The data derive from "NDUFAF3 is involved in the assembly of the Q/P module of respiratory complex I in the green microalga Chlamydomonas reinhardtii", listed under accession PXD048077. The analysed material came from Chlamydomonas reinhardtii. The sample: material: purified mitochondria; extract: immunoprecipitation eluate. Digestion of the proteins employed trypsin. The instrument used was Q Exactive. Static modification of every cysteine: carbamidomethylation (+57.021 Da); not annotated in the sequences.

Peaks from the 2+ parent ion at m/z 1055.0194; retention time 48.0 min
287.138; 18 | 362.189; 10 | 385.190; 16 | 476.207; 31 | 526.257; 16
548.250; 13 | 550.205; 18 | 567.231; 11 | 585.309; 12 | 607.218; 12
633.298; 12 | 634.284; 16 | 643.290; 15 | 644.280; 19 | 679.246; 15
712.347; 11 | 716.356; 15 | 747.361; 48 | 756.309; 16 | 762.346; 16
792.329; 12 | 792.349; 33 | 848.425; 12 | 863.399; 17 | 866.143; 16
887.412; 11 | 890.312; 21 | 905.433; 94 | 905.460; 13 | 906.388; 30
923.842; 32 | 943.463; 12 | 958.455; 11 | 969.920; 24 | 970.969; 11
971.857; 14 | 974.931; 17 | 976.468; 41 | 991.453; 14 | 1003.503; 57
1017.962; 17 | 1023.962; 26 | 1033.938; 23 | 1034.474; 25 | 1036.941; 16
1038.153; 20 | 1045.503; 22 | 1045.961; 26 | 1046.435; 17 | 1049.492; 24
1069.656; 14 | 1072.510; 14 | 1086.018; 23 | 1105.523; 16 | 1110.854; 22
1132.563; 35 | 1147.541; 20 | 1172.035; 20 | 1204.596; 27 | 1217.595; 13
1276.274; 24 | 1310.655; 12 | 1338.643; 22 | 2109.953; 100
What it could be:
  MISTTEEIAQVGTISAN[+0.9840]GER selected as M+1 | 85%
Modified residues: deamidation on N17
Theoretical neutral mass: 2107.0103 Da
Share of listed intensity explained: 26%
Cleavages seen: 7 of 19
From protein: Mitochondrial chaperonin 60 (cpn60C, I2FKQ9)
Protein positions: 164-183
Peaks accounted for: {"y2-NH3": 287.138, "y4": 476.207, "y6": 634.284, "y7": 747.361, "b7": 792.349, "y8": 848.425, "b8-H2O": 887.412, "b8": 905.433, "b9-H2O": 958.455, "b9": 976.468, "precursor-H2O(2+)": 1045.503, "y11": 1132.563}